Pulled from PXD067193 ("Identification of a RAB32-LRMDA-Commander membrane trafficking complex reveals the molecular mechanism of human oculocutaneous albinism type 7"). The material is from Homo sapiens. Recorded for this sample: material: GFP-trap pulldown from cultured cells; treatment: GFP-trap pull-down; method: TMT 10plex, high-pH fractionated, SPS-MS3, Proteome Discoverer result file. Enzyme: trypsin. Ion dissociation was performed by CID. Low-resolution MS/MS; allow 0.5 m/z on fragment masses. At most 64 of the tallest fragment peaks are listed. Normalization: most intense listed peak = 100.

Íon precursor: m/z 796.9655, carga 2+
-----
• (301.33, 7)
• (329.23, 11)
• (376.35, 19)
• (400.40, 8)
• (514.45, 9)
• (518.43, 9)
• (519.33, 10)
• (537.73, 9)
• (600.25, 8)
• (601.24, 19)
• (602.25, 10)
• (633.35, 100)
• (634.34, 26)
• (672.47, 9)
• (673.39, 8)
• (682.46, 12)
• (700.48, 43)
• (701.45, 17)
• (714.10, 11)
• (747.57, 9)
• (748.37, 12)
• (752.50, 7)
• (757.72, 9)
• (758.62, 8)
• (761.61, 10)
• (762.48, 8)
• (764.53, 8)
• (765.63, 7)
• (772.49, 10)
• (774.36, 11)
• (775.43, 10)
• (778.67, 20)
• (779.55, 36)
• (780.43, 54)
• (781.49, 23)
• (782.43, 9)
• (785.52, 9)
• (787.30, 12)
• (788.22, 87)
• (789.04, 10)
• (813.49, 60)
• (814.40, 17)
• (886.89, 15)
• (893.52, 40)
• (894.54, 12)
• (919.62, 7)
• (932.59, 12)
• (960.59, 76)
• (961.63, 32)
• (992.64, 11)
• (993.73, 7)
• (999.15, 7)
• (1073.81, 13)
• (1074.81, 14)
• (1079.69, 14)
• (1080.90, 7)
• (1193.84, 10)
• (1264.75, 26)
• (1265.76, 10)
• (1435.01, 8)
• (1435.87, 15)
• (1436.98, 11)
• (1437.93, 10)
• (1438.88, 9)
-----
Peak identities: a1 at 301.33; b1 at 329.23; y1 at 376.35; b2 at 400.40; b3 at 514.45; y2-NH3 at 519.33; b4 at 601.24; b4 13C at 602.25; y3 at 633.35; y3 13C at 634.34; a5 at 672.47; b5-H2O at 682.46; b5 at 700.48; b5 13C at 701.45; y4 at 780.43; y4 13C at 781.49; a6 at 785.52; precursor-H2O²⁺ at 788.22; b6 at 813.49; b6 13C at 814.40; y5 at 893.52; y5 13C at 894.54; a7 at 932.59; b7 at 960.59; b7 13C at 961.63; y6 at 992.64; y6 13C at 993.73; y7 at 1079.69; y9 at 1264.75; y9 13C at 1265.76
Call: (tmt)-VANSVLFPC(cam)K(tmt)
Assignment confidence: 99%
Modified residues: a TMT 6/10/11-plex tag on the N-terminus, carbamidomethylation on C9 and a TMT 6/10/11-plex tag on K10
Formula: C67[13C]8H123N15[15N]2O18S
Precursor error: +0.2 ppm
Explained intensity: 68%
Cleavages seen: 8 of 9
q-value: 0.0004
Protein match: E3 ubiquitin-protein ligase SIAH1 (SIAH1, Q8IUQ4)